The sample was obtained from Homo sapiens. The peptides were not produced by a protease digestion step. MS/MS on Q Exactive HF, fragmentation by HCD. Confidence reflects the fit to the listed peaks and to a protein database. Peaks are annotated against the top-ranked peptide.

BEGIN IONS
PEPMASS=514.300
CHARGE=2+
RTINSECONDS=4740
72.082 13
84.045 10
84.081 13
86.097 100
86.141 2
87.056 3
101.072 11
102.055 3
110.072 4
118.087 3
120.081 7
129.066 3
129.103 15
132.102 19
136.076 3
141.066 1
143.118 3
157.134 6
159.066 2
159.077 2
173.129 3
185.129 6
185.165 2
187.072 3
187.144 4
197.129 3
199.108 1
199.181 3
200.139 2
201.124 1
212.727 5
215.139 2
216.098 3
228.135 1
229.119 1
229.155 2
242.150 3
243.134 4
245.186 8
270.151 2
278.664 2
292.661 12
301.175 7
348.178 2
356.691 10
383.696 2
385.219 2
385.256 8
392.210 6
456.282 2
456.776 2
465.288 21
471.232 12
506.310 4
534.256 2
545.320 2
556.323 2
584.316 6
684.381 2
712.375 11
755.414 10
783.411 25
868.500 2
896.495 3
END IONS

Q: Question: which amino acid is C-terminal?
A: L/I = leucine or isoleucine.

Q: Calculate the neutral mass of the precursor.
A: 1026.585 Da, which is the difference m/z − 1.00728 multiplied by 2.

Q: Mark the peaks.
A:
132.102 → y(1) +I
245.186 → y(2) +L
471.232 → b(4)
584.316 → b(5) +L
292.661 → b(5)++
712.375 → b(6) +Q
356.691 → b(6)++
783.411 → b(7) +A
392.210 → b(7)++
896.495 → b(8) +L
348.178 → b(6)-NH3++
383.696 → b(7)-NH3++
556.323 → a(5)
684.381 → a(6)
755.414 → a(7)
868.500 → a(8)
157.134 → AL-CO internal
185.129 → AL internal
200.139 → NL-CO internal
228.135 → NL internal
242.150 → LQ internal
84.045 → imm E-H2O
86.097 → imm L/I
87.056 → imm N
101.072 → imm Q
102.055 → imm E

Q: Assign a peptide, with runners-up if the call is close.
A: REANLQALI [95%]